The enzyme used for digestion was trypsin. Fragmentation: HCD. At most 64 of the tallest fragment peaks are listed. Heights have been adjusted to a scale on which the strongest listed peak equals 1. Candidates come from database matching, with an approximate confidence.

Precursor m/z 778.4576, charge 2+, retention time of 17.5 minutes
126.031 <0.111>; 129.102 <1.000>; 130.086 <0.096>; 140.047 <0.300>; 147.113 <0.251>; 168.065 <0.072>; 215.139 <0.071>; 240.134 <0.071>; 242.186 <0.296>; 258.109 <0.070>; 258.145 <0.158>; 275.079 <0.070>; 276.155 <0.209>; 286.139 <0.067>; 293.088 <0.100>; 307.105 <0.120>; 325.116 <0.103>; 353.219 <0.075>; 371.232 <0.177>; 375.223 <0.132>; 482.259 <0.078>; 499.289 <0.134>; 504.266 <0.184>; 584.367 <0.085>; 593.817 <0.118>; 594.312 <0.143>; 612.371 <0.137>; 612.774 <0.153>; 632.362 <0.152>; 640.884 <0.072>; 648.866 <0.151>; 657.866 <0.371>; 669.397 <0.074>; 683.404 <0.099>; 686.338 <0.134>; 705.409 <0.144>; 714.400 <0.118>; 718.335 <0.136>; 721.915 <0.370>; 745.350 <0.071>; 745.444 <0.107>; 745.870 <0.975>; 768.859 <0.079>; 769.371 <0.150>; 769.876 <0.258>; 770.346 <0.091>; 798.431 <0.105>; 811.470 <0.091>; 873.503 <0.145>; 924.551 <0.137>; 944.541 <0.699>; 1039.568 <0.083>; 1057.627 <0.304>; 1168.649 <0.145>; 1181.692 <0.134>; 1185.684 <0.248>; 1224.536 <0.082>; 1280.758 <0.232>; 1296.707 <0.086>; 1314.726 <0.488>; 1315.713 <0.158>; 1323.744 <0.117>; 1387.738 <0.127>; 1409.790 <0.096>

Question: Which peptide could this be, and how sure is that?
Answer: LKEQIAQLKEVEK [firm, 99%]

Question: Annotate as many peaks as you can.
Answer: 147.113: y1, 276.155: y2, 375.223: y3, 504.266: y4, 632.362: y5, 745.444: y6, 873.503: y7, 944.541: y8, 1057.627: y9, 1185.684: y10, 1314.726: y11, 657.866: y11(2+), 721.915: y12(2+), 242.186: b2, 371.232: b3, 499.289: b4, 612.371: b5, 683.404: b6, 811.470: b7, 924.551: b8, 1181.692: b10, 1280.758: b11, 640.884: b11(2+), 1409.790: b12, 705.409: b12(2+), 129.102: y1-H2O, 130.086: y1-NH3, 258.145: y2-H2O, 1168.649: y10-NH3, 1296.707: y11-H2O, 648.866: y11-H2O(2+), 353.219: b3-H2O, 482.259: b4-NH3, 258.109: int(EQ)

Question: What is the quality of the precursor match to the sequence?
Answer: That is an error of +1.6 ppm, since the calculated m/z is 778.4563.

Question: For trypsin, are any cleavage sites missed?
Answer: 2 skipped, after K2 and K9.

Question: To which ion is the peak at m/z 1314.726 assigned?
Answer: m/z 1314.726: y11, the last 11 residues (EQIAQLKEVEK), charge 1+.

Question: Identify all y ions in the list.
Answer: y1, y2, y3, y4, y5, y6, y7, y8, y9, y10, y11 and y12.